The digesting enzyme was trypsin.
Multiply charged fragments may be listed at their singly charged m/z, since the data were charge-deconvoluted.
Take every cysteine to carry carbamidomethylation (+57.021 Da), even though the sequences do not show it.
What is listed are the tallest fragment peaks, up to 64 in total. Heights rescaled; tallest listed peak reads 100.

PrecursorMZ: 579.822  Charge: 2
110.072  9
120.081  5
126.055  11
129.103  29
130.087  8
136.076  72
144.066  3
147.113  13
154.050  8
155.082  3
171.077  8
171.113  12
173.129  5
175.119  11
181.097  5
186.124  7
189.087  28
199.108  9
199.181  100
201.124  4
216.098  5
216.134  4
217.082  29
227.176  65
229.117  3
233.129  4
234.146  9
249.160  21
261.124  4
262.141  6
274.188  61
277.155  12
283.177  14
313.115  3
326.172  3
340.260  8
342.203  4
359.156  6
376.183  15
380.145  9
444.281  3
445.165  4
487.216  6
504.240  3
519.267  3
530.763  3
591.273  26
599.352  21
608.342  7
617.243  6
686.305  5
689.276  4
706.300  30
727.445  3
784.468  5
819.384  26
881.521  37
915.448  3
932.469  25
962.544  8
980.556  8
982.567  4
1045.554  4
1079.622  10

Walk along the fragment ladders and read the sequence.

The precursor ion at m/z 579.822 carries charge 2+, so its neutral mass is 1157.629 Da.

For the y series, read from the C-terminus and start from water plus a proton (19.018):
y1 147.113: +128.095 = K
y2 262.141: +115.028 = D
y3 376.183: +114.042 = N
y4 504.240: +128.057 = Q
y5 591.273: +87.033 = S
y6 706.300: +115.027 = D
y7 819.384: +113.084 = L/I
y8 932.469: +113.085 = L/I
y9 1045.554: +113.085 = L/I
MH+ minus the last y ion: 113.08 = L/I

b ladder from the N-terminus, baseline proton = 1.007:
b2 227.176: +226.169 = maybe L/I + L/I
b3 340.260: +113.084 = L/I

The peptide in the match is LLLLDSQNDK, at 1157.629 Da by calculation. The ladders do not distinguish L from I.

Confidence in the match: confident, 99%
Peak identities:
147.113 y_1
262.141 y_2
376.183 y_3
504.240 y_4
591.273 y_5
706.300 y_6
819.384 y_7
932.469 y_8
1045.554 y_9
227.176 b_2
340.260 b_3
129.103 y_1-H2O
130.087 y_1-NH3
359.156 y_3-NH3
487.216 y_4-NH3
689.276 y_6-NH3
915.448 y_8-NH3
199.181 a_2
342.203 int. LLD
445.165 int. DSQN